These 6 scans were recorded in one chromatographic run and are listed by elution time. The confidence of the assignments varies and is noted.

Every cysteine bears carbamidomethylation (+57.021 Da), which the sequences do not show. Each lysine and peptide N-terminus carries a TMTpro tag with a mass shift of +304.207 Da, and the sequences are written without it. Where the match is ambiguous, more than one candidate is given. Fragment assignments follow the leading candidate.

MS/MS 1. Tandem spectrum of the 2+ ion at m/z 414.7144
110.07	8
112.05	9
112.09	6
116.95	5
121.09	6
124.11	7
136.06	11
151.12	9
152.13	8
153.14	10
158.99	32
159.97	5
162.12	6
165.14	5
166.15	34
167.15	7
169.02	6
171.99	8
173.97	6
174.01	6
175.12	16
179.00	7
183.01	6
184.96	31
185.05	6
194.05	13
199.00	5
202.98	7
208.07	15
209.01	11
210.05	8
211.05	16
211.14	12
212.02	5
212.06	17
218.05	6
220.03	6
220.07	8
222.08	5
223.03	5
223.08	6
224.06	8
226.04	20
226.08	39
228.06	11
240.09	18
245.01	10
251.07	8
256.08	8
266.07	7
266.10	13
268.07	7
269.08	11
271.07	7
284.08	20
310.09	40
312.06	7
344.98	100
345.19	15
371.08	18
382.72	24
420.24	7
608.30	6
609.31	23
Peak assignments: -
Top hit: no peptide assigned

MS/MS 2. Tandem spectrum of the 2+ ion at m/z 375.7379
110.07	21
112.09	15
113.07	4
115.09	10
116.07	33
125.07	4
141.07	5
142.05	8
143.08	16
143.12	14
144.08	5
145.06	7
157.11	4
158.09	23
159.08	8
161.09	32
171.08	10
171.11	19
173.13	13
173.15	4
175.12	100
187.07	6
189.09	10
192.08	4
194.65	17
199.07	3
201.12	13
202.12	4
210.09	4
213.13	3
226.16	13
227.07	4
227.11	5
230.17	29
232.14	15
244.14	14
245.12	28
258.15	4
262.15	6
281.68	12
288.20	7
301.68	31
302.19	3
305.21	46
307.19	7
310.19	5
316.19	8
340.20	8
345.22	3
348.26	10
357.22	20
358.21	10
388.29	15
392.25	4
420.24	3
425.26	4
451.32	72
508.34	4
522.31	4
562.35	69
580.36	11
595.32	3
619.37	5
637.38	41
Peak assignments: -
Top hit: no reliable match

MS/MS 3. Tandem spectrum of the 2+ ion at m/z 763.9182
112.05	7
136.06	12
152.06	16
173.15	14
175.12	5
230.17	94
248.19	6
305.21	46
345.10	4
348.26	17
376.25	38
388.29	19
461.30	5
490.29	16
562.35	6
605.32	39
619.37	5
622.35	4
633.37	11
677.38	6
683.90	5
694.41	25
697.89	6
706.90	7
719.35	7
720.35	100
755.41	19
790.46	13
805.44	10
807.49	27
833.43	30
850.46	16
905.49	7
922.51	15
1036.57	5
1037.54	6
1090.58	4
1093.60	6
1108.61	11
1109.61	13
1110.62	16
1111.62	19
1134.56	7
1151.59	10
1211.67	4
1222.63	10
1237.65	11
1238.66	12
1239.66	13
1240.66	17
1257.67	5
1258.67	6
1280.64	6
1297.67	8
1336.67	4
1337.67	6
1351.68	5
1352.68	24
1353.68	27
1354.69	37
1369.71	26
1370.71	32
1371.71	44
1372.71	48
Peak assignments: 175.12: y1 | 305.21: tag ion | 348.26: a1 | 376.25: b1 | 490.29: b2 | 755.41: parent-NH3++ | 1037.54: y8 | 1134.56: y9-NH3 | 1151.59: y9
Top hit: ANFLDNM(+15.99)LLR
Confidence: possible, 40%
Could also be: -

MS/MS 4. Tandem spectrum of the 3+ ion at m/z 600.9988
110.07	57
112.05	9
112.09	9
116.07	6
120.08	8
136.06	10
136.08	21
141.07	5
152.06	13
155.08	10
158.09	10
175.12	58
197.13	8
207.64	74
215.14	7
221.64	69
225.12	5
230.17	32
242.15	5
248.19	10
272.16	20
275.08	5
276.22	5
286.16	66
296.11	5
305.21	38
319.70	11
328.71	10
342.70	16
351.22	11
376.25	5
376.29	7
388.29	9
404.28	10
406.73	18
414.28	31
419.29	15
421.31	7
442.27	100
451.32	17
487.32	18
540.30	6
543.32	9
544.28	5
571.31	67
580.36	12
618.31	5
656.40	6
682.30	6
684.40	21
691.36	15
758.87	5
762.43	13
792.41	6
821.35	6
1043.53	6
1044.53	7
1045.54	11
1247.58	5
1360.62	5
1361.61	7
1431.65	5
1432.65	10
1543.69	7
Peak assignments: 305.21: tag ion | 376.29: a1 | 404.28: b1 | 451.32: y1 | 580.36: y2 | 691.36: b4 | 792.41: b5
Top hit: VDGDTQTTVEK
Confidence: likely, 70%
Could also be: -

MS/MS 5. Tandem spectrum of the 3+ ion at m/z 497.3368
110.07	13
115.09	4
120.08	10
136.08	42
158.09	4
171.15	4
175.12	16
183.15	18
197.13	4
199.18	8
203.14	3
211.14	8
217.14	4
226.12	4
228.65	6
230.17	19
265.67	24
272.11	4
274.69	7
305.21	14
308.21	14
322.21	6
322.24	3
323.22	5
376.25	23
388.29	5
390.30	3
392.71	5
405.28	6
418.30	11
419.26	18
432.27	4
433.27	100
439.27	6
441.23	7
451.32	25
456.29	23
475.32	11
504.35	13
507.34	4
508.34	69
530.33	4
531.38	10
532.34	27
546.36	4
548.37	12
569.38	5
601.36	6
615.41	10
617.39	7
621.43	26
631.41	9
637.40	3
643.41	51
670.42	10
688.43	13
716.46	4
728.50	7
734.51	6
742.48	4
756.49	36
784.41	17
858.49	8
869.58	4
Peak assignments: 305.21: tag ion | 405.28: a1 | 433.27: b1 | 451.32: y1 | 508.34: y2 | 530.33: b2 | 615.41: a3 | 621.43: y3 | 643.41: b3 | 728.50: a4 | 734.51: y4 | 756.49: b4 | 869.58: b5
Top hit: QPLLIIGK
Confidence: confident, 98%
Could also be: -

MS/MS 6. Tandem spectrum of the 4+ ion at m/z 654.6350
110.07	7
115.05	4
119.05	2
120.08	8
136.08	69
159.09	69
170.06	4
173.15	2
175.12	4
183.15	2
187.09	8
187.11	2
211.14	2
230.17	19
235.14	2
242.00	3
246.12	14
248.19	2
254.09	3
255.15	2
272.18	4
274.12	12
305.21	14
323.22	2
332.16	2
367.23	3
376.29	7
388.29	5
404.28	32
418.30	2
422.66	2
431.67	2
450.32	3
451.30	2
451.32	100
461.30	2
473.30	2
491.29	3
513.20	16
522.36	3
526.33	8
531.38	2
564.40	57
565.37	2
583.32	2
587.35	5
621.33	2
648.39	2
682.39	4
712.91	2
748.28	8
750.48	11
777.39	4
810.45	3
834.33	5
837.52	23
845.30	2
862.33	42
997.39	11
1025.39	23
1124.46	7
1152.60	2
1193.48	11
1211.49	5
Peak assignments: 120.08: imm F | 159.09: imm W | 305.21: tag ion | 451.32: y1 | 491.29: b1 | 522.36: y2 | 526.33: b4++ | 587.35: y8-H2O++ | 648.39: b6++ | 682.39: y3 | 712.91: b7++
Top hit: WAGKPFELSPLVCAK
Confidence: probable, 85%
Could also be: -

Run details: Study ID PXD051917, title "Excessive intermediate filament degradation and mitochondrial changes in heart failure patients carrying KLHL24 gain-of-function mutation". organism=Homo sapiens. The digesting enzyme was trypsin. Peptides were fragmented with HCD and the spectra were recorded on Orbitrap Exploris 480.